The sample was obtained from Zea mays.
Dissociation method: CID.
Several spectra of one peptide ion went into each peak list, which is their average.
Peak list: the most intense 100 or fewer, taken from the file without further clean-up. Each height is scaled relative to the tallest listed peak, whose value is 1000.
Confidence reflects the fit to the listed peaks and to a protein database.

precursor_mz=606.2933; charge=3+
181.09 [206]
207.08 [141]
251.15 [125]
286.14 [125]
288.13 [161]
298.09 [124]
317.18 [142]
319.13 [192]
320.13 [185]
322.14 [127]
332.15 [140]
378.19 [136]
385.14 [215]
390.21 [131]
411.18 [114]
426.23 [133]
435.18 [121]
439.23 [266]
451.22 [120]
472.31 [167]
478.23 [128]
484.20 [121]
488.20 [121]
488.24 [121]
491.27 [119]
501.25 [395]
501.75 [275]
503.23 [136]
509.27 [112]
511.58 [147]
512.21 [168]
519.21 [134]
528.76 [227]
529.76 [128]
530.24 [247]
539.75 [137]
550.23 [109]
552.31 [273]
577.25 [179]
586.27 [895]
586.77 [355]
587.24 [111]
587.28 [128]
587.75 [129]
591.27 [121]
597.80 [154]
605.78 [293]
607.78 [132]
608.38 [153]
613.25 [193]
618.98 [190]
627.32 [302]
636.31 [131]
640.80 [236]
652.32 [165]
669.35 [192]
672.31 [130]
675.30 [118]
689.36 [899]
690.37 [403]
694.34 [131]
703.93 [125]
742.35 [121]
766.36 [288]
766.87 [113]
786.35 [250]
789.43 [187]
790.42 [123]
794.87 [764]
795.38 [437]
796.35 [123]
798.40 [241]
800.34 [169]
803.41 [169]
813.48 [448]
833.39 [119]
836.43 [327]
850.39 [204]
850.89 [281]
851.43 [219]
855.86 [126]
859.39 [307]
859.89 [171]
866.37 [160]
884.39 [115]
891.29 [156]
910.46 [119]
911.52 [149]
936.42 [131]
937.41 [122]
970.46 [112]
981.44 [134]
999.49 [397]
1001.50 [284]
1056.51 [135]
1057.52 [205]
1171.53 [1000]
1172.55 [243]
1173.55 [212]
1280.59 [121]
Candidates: {"VEGFNVN(deam)GYFHLYTR": 0.99}
PTMs: deamidation on N7
Formula: C85H117N21O24
Bonds covered: 10 of 14
Peak labels:
| m/z | ion |
|---|---|
| 286.14 | b(3) |
| 319.13 | internal GFN |
| 435.18 | internal VN(deam)GY |
| 439.23 | y(3) |
| 528.76 | y(8)++ |
| 552.31 | y(4) |
| 586.27 | y(9)++ |
| 586.77 | y(9)++ 13C |
| 689.36 | y(5) |
| 690.37 | y(5) 13C |
| 766.36 | y(12)++ |
| 766.87 | y(12)++ 13C |
| 794.87 | y(13)++ |
| 795.38 | y(13)++ 13C |
| 800.34 | b(8)-H2O |
| 836.43 | y(6) |
| 850.39 | y(14)-H2O++ |
| 850.89 | y(14)-H2O++ 13C |
| 859.39 | y(14)++ |
| 859.89 | y(14)++ 13C |
| 999.49 | y(7) |
| 1056.51 | y(8) |
| 1171.53 | y(9) |
| 1172.55 | y(9) 13C |
| 1173.55 | y(9) 13C2 |